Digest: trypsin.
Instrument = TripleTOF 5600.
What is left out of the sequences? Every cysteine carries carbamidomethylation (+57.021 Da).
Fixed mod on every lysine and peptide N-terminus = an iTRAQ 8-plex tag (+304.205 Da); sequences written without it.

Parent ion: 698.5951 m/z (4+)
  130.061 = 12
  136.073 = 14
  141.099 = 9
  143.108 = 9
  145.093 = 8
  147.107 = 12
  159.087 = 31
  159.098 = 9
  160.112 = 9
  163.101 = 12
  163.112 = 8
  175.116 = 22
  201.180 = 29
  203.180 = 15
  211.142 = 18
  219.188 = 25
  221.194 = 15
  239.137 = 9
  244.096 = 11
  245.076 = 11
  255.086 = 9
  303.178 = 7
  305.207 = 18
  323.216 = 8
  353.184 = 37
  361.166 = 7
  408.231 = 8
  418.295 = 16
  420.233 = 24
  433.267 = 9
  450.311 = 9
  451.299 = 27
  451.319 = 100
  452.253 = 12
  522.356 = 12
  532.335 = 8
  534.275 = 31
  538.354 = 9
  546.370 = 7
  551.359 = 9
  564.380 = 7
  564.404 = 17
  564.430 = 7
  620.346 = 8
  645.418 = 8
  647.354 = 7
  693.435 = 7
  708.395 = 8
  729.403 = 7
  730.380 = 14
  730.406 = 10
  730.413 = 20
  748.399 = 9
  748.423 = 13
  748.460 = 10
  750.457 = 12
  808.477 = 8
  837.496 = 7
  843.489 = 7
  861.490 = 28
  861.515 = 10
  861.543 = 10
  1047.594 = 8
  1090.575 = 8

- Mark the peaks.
  451.319,y1 +K
564.404,y2 +I
693.435,y3 +E
808.477,y4 +D
420.233,b1 +D
534.275,b2 +N
748.423,b4 +LT
861.490,b5 +L
1047.594,b6 +W
730.406,b4-H2O
843.489,b5-H2O
244.096,internal-DGA

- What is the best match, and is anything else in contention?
  DNLTLWTSDM[Oxidation]QDDGADEIK (high, 98%)

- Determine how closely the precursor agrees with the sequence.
  The error is +1.2 ppm relative to the theoretical m/z of 698.5943.

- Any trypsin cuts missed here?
  None were missed.

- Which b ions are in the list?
  b1, b2, b4, b5 and b6.